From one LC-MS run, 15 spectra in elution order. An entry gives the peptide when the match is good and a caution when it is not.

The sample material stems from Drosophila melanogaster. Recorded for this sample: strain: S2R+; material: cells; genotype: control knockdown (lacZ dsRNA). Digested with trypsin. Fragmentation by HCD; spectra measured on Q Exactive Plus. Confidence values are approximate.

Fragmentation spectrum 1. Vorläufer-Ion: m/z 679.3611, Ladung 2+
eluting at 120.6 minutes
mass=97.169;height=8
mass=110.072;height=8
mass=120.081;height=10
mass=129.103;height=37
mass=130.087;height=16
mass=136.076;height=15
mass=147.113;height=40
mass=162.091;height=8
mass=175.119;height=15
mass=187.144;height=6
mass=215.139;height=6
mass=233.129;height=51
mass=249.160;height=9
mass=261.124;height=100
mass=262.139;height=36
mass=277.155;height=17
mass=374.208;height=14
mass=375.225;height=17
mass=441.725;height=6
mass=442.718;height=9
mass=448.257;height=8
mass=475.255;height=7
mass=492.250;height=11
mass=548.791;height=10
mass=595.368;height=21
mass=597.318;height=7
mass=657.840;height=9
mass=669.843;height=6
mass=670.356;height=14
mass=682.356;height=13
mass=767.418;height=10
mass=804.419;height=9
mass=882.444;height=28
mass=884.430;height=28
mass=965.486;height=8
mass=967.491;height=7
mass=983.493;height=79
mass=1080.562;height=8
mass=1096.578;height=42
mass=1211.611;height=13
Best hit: IYLYATATGEVR via the M+1 peak
Posterior probability: 0.65
Precursor neutral mass: 1356.708 Da (M+1 peak)
Fragment ions: imm Y = 136.076; y1 = 175.119; a2 = 249.160; b2 = 277.155; p-NH3^2+ = 670.356; y8 = 804.419; y9 = 967.491; y10 = 1080.562

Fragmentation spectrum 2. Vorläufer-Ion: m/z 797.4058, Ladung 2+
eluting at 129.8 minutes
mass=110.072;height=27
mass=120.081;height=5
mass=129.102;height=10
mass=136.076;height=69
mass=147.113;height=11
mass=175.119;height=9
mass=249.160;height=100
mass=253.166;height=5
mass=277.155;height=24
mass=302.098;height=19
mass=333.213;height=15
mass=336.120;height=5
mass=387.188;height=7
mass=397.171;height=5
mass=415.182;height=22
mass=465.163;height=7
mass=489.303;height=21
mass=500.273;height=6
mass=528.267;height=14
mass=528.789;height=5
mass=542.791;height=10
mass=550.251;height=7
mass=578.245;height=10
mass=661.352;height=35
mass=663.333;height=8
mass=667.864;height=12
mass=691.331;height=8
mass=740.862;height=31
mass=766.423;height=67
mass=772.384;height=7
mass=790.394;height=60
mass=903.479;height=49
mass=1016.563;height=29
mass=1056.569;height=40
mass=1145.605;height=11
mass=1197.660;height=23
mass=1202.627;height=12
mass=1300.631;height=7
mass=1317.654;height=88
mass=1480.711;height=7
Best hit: IYN[Deamidated]GELIEGDGVSVK
Posterior probability: 0.99
Chemical formula: C70H112N16O26 | Bonds covered: 11 of 14 | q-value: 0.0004 | Species: Drosophila melanogaster | Precursor neutral mass: 1592.797 Da
Fragment ions: y1-H2O = 129.102; imm Y = 136.076; y1 = 147.113; a2 = 249.160; b2 = 277.155; internal N[Deamidated]GE = 302.098; y3 = 333.213; internal YN[Deamidated]G = 336.120; y8-NH3^2+ = 387.188; internal N[Deamidated]GEL = 415.182; internal YN[Deamidated]GE = 465.163; y5 = 489.303; y10-NH3^2+ = 500.273; a5 = 550.251; b5 = 578.245; y7 = 661.352; a6 = 663.333; b6 = 691.331; y14^2+ = 740.862; y8-H2O = 772.384; y8 = 790.394; y9 = 903.479; y10 = 1016.563; y11 = 1145.605; y12 = 1202.627; y13-NH3 = 1300.631; y13 = 1317.654; y14 = 1480.711

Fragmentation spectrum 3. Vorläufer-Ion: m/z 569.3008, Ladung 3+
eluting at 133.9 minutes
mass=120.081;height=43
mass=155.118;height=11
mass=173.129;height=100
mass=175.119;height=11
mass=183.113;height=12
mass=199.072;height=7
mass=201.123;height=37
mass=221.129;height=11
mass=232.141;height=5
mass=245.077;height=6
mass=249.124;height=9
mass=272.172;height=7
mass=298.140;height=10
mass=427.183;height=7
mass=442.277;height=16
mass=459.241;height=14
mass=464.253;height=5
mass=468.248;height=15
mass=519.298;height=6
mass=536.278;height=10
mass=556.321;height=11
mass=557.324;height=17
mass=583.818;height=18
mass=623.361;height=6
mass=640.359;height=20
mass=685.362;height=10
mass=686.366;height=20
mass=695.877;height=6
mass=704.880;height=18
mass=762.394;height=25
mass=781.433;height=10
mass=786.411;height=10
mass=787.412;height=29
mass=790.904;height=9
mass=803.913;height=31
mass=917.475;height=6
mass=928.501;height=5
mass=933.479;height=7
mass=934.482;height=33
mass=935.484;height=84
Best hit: [Delta:H(2)C(2)]-VGDELELHIDVERR
Posterior probability: 0.75
Precursor neutral mass: 1704.881 Da
Fragment ions: a2 = 155.118; y1 = 175.119; b2 = 183.113; b3 = 298.140; b4 = 427.183; y8^2+ = 519.298; y9^2+ = 583.818; y10^2+ = 640.359; y11-H2O^2+ = 695.877; y11^2+ = 704.880; y12^2+ = 762.394; y13^2+ = 790.904

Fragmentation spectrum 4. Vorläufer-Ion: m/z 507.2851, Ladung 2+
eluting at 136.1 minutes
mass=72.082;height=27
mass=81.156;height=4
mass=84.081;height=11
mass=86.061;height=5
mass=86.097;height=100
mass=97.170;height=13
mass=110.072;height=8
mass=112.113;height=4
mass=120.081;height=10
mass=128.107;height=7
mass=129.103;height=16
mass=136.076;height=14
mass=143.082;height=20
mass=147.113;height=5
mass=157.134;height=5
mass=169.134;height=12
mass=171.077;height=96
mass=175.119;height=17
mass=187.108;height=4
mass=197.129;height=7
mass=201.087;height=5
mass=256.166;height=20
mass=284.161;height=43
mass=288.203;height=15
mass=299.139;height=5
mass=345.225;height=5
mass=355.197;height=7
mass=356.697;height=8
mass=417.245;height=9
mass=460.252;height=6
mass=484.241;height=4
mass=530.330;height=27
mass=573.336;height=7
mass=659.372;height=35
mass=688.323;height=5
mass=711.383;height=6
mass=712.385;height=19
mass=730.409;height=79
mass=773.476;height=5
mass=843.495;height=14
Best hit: [Delta:H(2)C(2)]-SGLAELELR
Posterior probability: 0.85
Bonds covered: 7 of 8 | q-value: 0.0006 | Species: Drosophila melanogaster | Precursor neutral mass: 1012.556 Da
Fragment ions: a1 = 86.061; imm L/I = 86.097; a2 = 143.082; b2 = 171.077; y1 = 175.119; internal AE = 201.087; a3 = 256.166; b3 = 284.161; y2 = 288.203; b4 = 355.197; y3 = 417.245; b5 = 484.241; y4 = 530.330; y5 = 659.372; y6 = 730.409; y7 = 843.495

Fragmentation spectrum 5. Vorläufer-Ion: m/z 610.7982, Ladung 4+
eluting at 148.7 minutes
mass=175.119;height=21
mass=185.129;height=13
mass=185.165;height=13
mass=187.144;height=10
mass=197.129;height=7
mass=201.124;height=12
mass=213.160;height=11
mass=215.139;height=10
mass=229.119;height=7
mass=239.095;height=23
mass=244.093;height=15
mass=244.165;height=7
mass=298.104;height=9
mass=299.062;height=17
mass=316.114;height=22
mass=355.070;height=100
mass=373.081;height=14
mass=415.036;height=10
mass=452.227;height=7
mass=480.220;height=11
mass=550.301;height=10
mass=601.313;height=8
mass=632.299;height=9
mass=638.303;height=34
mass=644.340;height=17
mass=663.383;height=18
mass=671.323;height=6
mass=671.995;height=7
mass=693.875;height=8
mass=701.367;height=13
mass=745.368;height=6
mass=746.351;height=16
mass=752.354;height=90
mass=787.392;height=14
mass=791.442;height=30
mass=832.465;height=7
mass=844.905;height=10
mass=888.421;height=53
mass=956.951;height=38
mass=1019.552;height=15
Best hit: AIGGEVHSDGDFLLFEGNRYSR via the M+1 peak
Posterior probability: 0.90
Chemical formula: C107H159N31O35 | Bonds covered: 8 of 21 | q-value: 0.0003 | Species: Drosophila melanogaster | Precursor neutral mass: 2439.164 Da (M+1 peak)
Fragment ions: y1 = 175.119; b2 = 185.129; internal GGE = 244.093; y16^3+ = 638.303; y17^3+ = 671.323; y11^2+ = 701.367; y20^3+ = 752.354; y13^2+ = 787.392; y14^2+ = 844.905; y15^2+ = 888.421; y16^2+ = 956.951

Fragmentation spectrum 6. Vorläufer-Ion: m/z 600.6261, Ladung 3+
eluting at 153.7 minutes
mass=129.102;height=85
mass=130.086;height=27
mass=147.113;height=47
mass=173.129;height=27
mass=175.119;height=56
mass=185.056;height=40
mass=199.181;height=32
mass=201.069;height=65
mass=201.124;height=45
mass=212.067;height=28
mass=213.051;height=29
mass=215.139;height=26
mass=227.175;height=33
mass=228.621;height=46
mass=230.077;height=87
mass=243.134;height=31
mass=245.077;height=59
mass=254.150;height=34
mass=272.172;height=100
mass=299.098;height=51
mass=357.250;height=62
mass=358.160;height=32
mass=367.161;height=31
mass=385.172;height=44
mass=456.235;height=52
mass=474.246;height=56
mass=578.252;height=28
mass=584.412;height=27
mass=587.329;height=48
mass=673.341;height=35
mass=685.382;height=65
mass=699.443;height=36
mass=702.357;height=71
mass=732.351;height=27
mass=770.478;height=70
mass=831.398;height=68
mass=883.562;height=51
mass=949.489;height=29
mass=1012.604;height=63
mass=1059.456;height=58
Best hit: EKLEQLC[Nethylmaleimide]EDLW[Oxidation]PR
Posterior probability: 0.75
Precursor neutral mass: 1798.856 Da
Fragment ions: y1 = 175.119; y2 = 272.172; internal EDL = 358.160; y3-H2O = 456.235; y3 = 474.246; y4 = 587.329; y5 = 702.357; y6 = 831.398; y7 = 1059.456

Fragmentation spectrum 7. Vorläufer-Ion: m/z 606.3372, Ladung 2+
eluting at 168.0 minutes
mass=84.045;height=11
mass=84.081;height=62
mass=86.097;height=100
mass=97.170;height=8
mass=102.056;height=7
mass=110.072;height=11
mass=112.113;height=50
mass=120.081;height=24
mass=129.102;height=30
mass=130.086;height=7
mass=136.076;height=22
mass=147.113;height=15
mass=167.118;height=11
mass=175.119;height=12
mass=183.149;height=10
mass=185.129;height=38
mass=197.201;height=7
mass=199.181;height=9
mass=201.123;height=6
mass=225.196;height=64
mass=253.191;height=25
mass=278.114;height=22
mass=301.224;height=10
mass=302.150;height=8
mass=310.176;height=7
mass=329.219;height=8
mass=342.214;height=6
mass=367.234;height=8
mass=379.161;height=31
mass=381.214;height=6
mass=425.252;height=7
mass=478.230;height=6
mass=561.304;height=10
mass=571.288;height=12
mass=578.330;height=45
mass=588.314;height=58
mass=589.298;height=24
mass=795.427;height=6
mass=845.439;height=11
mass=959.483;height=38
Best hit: [Delta:H(2)C(2)]-ILNSYTIAYK
Posterior probability: 0.85
Bonds covered: 5 of 9 | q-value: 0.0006 | Precursor neutral mass: 1210.660 Da
Fragment ions: imm K-NH3 = 84.081; imm L/I = 86.097; a1 = 112.113; y1-H2O = 129.102; y1-NH3 = 130.086; imm Y = 136.076; y1 = 147.113; internal IA = 185.129; a2 = 225.196; b2 = 253.191; y2 = 310.176; b3 = 367.234; y3 = 381.214; internal LNSY = 478.230; y7 = 845.439; y8 = 959.483

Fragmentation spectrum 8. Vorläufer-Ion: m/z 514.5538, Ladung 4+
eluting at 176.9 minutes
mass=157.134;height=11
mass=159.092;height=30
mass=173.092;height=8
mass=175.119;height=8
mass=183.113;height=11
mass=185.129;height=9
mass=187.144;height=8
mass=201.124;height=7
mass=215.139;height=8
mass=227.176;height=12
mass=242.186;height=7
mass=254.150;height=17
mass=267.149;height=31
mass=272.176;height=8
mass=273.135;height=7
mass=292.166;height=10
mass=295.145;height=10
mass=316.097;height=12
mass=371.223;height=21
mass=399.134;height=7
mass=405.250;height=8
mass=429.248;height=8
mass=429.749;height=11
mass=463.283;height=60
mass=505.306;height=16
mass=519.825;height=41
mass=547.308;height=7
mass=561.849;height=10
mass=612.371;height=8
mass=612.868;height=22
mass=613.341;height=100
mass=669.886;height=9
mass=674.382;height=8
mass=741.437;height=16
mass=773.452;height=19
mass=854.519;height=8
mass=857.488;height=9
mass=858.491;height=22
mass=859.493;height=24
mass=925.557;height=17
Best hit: YKLPTLNWIALKPNQVR via the M+1 peak
Posterior probability: 0.99
Chemical formula: C97H156N26O23 | Bonds covered: 10 of 16 | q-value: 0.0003 | Precursor neutral mass: 2054.186 Da (M+1 peak)
Fragment ions: internal IA-CO = 157.134; imm W = 159.092; y1 = 175.119; internal IA = 185.129; internal TL-CO = 187.144; internal TL = 215.139; internal KL = 242.186; b2 = 292.166; y6^2+ = 371.223; b3 = 405.250; y8^2+ = 463.283; y9^2+ = 519.825; y10^2+ = 612.868; y5 = 613.341; y11^2+ = 669.886; y6 = 741.437; y7 = 854.519; y8 = 925.557

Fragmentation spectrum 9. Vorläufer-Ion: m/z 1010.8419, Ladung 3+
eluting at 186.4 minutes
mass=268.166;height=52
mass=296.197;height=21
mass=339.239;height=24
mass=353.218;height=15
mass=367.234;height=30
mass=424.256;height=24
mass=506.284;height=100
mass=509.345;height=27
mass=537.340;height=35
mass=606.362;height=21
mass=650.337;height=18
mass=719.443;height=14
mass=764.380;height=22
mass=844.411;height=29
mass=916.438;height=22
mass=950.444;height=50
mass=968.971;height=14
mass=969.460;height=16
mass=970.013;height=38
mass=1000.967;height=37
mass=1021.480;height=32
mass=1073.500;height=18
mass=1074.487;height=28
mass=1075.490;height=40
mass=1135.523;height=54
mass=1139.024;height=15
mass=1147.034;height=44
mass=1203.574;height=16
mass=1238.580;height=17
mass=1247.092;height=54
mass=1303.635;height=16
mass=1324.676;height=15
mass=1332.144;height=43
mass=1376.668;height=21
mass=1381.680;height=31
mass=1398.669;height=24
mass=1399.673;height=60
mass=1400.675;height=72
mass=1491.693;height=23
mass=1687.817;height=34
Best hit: APVVGISIFDQAGSPVDQLNAGENGSPPHR via the M+1 peak
Posterior probability: 0.99
Chemical formula: C131H205N39O44 | Bonds covered: 17 of 29 | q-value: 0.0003 | Species: Drosophila melanogaster | Precursor neutral mass: 3029.504 Da (M+1 peak)
Fragment ions: b3 = 268.166; internal PVV = 296.197; a4 = 339.239; internal PVVG = 353.218; b4 = 367.234; b5 = 424.256; y4 = 506.284; a6 = 509.345; b6 = 537.340; b7-H2O = 606.362; y6 = 650.337; b8-H2O = 719.443; y7 = 764.380; y16^2+ = 844.411; y18^2+ = 916.438; y9 = 950.444; y10 = 1021.480; y21^2+ = 1073.500; y11 = 1135.523; y22^2+ = 1147.034; y23^2+ = 1203.574; y24-NH3^2+ = 1238.580; y24^2+ = 1247.092; y25^2+ = 1303.635; y26^2+ = 1332.144; y13 = 1376.668; y27^2+ = 1381.680; y14 = 1491.693; y16 = 1687.817

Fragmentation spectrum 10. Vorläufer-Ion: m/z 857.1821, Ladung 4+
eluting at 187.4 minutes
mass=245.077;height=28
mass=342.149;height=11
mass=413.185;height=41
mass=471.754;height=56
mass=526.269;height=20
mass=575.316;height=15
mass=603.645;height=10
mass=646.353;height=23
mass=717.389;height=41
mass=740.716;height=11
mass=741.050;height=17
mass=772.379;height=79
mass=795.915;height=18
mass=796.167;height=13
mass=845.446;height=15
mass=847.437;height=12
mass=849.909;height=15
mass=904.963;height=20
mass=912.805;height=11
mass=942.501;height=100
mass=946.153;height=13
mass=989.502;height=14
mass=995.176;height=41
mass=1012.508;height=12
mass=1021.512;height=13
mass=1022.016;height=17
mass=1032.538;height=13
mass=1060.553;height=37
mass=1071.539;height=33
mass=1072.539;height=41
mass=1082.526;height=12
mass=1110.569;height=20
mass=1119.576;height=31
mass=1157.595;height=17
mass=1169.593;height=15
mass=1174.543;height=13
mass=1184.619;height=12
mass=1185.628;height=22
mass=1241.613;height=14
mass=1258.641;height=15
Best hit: DEPVFTSLLIRPDESTHDITSQPQAATGLER via the M+2 peak
Posterior probability: 0.90
Chemical formula: C147H235N41O53 | Bonds covered: 10 of 30 | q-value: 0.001 | Species: Drosophila melanogaster | Precursor neutral mass: 3424.699 Da (M+2 peak)
Fragment ions: b2 = 245.077; y9^2+ = 471.754; y5 = 575.316; y6 = 646.353; y7 = 717.389; y8 = 845.446; y9 = 942.501; y26^3+ = 946.153; y27^3+ = 995.176; y29^3+ = 1060.553; y11 = 1157.595; b22^2+ = 1241.613; y12 = 1258.641

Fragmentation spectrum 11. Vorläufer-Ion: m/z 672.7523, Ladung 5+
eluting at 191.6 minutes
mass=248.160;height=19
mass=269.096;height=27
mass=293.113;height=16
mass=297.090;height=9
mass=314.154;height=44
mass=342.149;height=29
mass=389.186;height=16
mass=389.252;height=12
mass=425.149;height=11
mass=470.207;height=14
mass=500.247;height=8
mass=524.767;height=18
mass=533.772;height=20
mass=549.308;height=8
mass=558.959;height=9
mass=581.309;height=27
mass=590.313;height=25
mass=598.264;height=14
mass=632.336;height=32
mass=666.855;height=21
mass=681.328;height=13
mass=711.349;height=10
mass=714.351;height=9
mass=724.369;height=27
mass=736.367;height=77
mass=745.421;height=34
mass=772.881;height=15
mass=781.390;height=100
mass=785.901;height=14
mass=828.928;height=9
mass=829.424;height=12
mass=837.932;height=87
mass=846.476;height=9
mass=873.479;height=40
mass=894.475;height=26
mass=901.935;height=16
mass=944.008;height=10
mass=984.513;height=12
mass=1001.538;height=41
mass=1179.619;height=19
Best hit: M[Oxidation]QLPTHQLTLYEVILNDSLERPLHHDTK via the M+2 peak
Posterior probability: 0.90
Chemical formula: C148H237N41O46S | Bonds covered: 11 of 27 | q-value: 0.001 | Species: Drosophila melanogaster | Precursor neutral mass: 3358.725 Da (M+2 peak)
Fragment ions: y2 = 248.160; internal YE = 293.113; b3 = 389.186; y4 = 500.247; b9-H2O^2+ = 524.767; b9^2+ = 533.772; y14^3+ = 558.959; b10-H2O^2+ = 581.309; b10^2+ = 590.313; y11^2+ = 666.855; y12^2+ = 724.369; b12^2+ = 736.367; y13-NH3^2+ = 772.881; y13^2+ = 781.390; b13^2+ = 785.901; y14-H2O^2+ = 828.928; y14-H2O^2+ M+1 = 829.424; y14^2+ = 837.932; y15^2+ = 894.475; y16^2+ = 944.008; b10 = 1179.619

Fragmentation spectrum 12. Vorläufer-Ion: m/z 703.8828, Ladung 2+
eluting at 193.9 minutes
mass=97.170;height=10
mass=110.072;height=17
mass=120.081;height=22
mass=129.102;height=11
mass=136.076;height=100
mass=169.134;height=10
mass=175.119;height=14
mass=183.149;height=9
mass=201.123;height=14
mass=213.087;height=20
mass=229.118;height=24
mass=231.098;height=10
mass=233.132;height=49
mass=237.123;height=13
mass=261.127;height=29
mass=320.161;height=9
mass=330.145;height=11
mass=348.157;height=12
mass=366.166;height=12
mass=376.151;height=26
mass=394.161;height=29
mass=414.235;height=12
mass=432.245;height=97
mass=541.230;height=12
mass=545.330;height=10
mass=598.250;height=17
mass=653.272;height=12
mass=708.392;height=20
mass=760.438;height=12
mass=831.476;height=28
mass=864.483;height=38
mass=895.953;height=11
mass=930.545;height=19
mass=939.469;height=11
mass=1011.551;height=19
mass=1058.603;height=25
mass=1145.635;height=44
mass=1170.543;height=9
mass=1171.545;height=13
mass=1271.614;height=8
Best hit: M[Oxidation]LSGAVALMEVIR via the M+1 peak
Posterior probability: 0.99
Chemical formula: C60H108N16O18S2 | Bonds covered: 6 of 12 | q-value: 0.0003 | Species: Drosophila melanogaster | Precursor neutral mass: 1405.751 Da (M+1 peak)
Fragment ions: y1 = 175.119; a2 = 233.132; b2 = 261.127; a3 = 320.161; b3-H2O = 330.145; b3 = 348.157; y6 = 760.438; y7 = 831.476; y8 = 930.545; y10 = 1058.603; y11 = 1145.635

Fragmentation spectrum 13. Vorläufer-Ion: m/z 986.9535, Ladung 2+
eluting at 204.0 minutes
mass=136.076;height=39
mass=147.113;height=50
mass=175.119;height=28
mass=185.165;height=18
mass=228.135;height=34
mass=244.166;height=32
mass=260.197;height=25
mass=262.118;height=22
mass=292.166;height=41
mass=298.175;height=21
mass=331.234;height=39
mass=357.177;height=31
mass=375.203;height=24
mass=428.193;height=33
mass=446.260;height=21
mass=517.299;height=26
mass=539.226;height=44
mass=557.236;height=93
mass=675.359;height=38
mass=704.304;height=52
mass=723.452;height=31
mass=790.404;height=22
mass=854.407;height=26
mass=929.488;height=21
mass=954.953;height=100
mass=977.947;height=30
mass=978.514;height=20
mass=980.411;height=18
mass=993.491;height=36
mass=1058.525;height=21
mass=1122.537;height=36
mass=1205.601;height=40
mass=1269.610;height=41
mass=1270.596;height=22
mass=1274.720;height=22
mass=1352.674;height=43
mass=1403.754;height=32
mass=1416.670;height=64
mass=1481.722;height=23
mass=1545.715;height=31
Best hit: no reliable match
Precursor neutral mass: 1971.892 Da

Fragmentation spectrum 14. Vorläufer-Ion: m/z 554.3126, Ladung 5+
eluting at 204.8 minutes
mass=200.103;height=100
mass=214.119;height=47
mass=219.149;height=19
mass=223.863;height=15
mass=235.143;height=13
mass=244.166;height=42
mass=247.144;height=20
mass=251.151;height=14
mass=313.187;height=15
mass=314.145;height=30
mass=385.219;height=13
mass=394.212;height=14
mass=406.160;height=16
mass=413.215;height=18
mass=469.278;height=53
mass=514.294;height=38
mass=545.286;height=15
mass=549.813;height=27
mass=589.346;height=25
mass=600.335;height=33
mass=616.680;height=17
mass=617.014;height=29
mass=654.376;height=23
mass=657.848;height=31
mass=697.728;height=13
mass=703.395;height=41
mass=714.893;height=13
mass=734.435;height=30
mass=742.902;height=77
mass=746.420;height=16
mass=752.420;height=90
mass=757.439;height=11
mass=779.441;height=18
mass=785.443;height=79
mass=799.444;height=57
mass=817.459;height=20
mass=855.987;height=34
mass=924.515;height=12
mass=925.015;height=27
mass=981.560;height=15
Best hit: AQNVVFFLHLLGLDTAGHVHKPGAPK via the M+1 peak
Posterior probability: 0.99
Chemical formula: C129H200N36O32 | Bonds covered: 17 of 25 | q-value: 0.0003 | Precursor neutral mass: 2766.527 Da (M+1 peak)
Fragment ions: b2 = 200.103; internal NV = 214.119; internal VF-CO = 219.149; y5^2+ = 235.143; y2 = 244.166; internal VF = 247.144; internal LH = 251.151; internal NVV = 313.187; b3 = 314.145; a4 = 385.219; internal VFF = 394.212; b4 = 413.215; y5 = 469.278; y10^2+ = 514.294; internal FFLH = 545.286; y11^2+ = 549.813; y12^2+ = 600.335; y18^3+ = 616.680; y18^3+ M+1 = 617.014; y19^3+ = 654.376; y13^2+ = 657.848; y20^3+ = 703.395; y7 = 734.435; y15^2+ = 742.902; y21^3+ = 752.420; y22^3+ = 785.443; y16^2+ = 799.444; y17^2+ = 855.987; y18^2+ = 924.515; y18^2+ M+1 = 925.015

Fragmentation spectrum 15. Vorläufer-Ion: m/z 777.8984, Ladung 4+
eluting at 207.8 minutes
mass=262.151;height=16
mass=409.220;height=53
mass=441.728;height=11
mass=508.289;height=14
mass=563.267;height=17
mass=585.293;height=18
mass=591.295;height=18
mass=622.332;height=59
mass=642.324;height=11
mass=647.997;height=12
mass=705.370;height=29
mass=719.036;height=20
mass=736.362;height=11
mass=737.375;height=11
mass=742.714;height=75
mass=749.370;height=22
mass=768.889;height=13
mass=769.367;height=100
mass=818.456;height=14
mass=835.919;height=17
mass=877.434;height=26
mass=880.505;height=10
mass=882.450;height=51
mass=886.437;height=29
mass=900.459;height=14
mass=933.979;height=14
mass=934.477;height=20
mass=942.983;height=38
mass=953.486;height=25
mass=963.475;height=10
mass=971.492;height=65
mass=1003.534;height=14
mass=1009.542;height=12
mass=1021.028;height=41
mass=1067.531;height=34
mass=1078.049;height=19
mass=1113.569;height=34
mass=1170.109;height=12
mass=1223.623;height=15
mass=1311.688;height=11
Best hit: DLAHALDKLADHQNQTIGVNALM[Oxidation]NVFSR via the M+1 peak
Posterior probability: 0.90
Chemical formula: C133H215N41O43S | Bonds covered: 13 of 27 | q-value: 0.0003 | Species: Drosophila melanogaster | Precursor neutral mass: 3107.564 Da (M+1 peak)
Fragment ions: y2 = 262.151; y3 = 409.220; y7^2+ = 441.728; y4 = 508.289; b16^3+ = 591.295; y5 = 622.332; b12-NH3^2+ = 642.324; b18^3+ = 647.997; y6-CH4SO = 705.370; b20^3+ = 719.036; b7 = 736.362; b21^3+ = 742.714; y6 = 769.367; y7-CH4SO = 818.456; b15^2+ = 835.919; b16-H2O^2+ = 877.434; y7 = 882.450; b16^2+ = 886.437; b25^3+ = 900.459; b17-H2O^2+ = 933.979; b17-NH3^2+ = 934.477; b17^2+ = 942.983; y8 = 953.486; b18^2+ = 971.492; y9-CH4SO = 1003.534; b19^2+ = 1021.028; y9 = 1067.531; b20^2+ = 1078.049; b21^2+ = 1113.569; b22^2+ = 1170.109; y11 = 1223.623